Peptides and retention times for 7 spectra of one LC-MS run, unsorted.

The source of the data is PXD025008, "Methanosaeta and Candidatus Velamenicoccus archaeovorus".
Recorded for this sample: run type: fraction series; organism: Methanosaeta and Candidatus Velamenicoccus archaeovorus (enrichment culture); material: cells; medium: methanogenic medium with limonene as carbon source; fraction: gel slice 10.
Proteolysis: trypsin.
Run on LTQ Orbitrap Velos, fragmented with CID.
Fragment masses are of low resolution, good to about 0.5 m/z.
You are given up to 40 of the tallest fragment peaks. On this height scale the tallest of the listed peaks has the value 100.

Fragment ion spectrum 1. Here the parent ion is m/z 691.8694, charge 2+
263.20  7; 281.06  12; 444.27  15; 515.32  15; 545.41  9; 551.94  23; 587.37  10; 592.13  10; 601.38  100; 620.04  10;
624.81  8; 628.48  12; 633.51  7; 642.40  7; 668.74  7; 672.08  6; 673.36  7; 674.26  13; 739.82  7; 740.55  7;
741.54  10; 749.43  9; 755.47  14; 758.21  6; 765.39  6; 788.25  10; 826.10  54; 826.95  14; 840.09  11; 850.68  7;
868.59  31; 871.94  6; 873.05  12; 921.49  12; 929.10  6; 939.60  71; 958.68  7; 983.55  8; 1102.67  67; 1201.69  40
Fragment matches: 939.60 is b10, 1102.67 is b11, 1201.69 is b12, 868.59 is b9, 515.32 is y4, 444.27 is y3, 755.47 is b8, 921.49 is b10-H2O, 628.48 is y5, 281.06 is y2, 741.54 is y6, 983.55 is y9, 642.40 is b7, 850.68 is b9-H2O, 263.20 is y2-H2O
Putative peptide: AQSLGGQLLAYVY (almost certain)
Recorded at 74.3 min

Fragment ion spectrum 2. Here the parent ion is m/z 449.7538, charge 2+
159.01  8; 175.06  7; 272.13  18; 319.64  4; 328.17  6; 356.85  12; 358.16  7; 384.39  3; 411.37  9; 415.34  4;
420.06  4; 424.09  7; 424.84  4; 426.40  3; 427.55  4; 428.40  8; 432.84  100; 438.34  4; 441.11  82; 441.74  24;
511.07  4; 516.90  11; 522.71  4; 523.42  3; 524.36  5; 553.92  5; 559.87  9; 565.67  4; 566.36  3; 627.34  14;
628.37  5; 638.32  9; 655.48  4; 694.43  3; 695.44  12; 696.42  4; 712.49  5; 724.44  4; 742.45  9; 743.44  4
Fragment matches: 441.11 is precursor-H2O++, 272.13 is y2, 627.34 is b5, 356.85 is y6++, 695.44 is y6-NH3, 638.32 is y5-NH3, 411.37 is y3-NH3, 428.40 is y3, 175.06 is y1, 358.16 is b3, 628.37 is b5 isotope, 712.49 is y6, 524.36 is y4-NH3, 724.44 is b6, 655.48 is y5, 694.43 is y6-H2O
Putative peptide: WGNIRPR (almost certain)
Recorded at 18.7 min

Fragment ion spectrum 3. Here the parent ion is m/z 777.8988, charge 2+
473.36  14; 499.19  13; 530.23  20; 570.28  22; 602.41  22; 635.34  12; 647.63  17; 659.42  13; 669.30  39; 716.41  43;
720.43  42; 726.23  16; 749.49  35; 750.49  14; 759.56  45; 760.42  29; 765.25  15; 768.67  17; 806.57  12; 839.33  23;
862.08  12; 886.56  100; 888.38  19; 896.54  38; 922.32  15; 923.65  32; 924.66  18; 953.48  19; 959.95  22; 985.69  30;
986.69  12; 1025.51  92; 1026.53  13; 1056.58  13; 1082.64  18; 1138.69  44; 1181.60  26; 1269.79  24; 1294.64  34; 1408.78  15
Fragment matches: 1025.51 is y8, 1138.69 is y9, 720.43 is y12++, 896.54 is y7, 749.49 is y6, 1294.64 is b11, 1181.60 is b10, 1269.79 is y10, 602.41 is y5, 530.23 is b5, 953.48 is b8, 1082.64 is b9, 1408.78 is b12, 473.36 is y4, 750.49 is y6 isotope, 1026.53 is y8 isotope, 659.42 is b6, 635.34 is y10++
Putative peptide: DGLMIEFFEVLNK (almost certain)
Recorded at 76.2 min

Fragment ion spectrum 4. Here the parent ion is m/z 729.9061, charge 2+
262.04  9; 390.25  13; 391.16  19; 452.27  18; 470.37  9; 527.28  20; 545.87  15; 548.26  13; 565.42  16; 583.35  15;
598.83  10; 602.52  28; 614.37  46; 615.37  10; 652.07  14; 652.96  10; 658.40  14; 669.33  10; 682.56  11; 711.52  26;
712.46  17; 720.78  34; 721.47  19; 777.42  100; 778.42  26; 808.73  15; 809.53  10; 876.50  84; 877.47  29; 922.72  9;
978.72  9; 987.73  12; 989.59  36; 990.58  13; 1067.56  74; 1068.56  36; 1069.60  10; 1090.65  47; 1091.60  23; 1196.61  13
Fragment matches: 777.42 is y6, 876.50 is y7, 1090.65 is y9, 614.37 is y5, 989.59 is y8, 720.78 is precursor-H2O++, 877.47 is y7 isotope, 602.52 is y10++, 778.42 is y6 isotope, 1091.60 is y9 isotope, 527.28 is y4, 452.27 is b5-H2O, 565.42 is b6-H2O, 583.35 is b6, 545.87 is y9++, 652.07 is y11++, 390.25 is y3, 990.58 is y8 isotope, 682.56 is b7, 615.37 is y5 isotope, 470.37 is b5
Putative peptide: VGVITLVYSHSQR (almost certain)
Recorded at 41.4 min

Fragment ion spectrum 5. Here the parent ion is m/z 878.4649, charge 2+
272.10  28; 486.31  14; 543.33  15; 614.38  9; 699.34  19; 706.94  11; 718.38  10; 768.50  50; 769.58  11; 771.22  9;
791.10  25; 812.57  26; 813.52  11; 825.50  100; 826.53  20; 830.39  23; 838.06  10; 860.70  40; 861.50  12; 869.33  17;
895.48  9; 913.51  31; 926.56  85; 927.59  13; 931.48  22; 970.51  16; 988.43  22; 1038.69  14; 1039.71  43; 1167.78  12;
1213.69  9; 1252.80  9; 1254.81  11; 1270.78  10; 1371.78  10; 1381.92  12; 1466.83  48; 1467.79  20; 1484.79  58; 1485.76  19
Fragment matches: 825.50 is y9, 926.56 is y10, 1484.79 is b16, 768.50 is y8, 1466.83 is b16-H2O, 1039.71 is y11, 913.51 is b9-H2O, 272.10 is y2, 812.57 is b8-H2O, 830.39 is b8, 988.43 is b10, 931.48 is b9, 826.53 is y9 isotope, 1485.76 is b16 isotope, 699.34 is b7-H2O, 869.33 is precursor-H2O++, 970.51 is b10-H2O, 486.31 is y4, 927.59 is y10 isotope, 1167.78 is y12, 769.58 is y8 isotope, 1254.81 is y13, 813.52 is b8-H2O isotope, 706.94 is y15++, 1371.78 is b15, 1270.78 is b14, 614.38 is y6
Putative peptide: ITETGSQLTGPGGATIPR (almost certain)
Recorded at 37.0 min

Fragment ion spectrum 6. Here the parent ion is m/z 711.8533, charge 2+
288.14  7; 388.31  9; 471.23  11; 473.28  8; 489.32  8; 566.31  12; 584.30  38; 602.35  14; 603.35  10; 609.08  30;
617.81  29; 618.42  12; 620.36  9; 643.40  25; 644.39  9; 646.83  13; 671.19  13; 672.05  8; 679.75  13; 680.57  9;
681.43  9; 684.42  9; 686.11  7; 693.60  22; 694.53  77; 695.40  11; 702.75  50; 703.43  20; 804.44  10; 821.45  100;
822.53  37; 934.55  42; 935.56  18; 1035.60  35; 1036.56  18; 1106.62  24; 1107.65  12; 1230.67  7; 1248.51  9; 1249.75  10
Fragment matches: 821.45 is y7, 702.75 is precursor-H2O++, 934.55 is y8, 584.30 is b6-H2O, 822.53 is y7 isotope, 1035.60 is y9, 617.81 is y11++, 1106.62 is y10, 1036.56 is y9 isotope, 935.56 is y8 isotope, 602.35 is b6 or y5-H2O, 1107.65 is y10 isotope, 471.23 is b5-H2O, 804.44 is y7-NH3, 620.36 is y5, 1248.51 is b12, 388.31 is b4, 473.28 is y4, 489.32 is b5, 1230.67 is b12-H2O, 288.14 is y2
Putative peptide: TSQATINSM[Oxidation]NAIR (almost certain)
Recorded at 20.1 min

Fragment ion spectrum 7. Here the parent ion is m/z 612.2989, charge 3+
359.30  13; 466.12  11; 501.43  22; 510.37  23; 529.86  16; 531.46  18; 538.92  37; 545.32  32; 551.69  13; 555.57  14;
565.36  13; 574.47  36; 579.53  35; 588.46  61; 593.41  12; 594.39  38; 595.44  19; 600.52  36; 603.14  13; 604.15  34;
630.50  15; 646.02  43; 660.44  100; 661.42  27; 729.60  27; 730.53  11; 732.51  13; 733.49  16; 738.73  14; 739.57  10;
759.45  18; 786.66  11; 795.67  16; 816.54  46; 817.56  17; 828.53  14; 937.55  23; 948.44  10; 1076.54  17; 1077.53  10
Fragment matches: 660.44 is y5, 588.46 is b12++, 816.54 is y7, 646.02 is b13++, 538.92 is b11++, 579.53 is b12-H2O++, 545.32 is y4, 661.42 is y5 isotope, 510.37 is b10++, 501.43 is b10-H2O++, 759.45 is y6, 1076.54 is b11, 817.56 is y7 isotope, 733.49 is b6, 529.86 is b11-H2O++, 795.67 is b15++, 359.30 is y3, 786.66 is b15-H2O++, 1077.53 is b11 isotope, 948.44 is b9
Putative peptide: LGFDHYAGSAGVDWIAR (almost certain)
Recorded at 57.8 min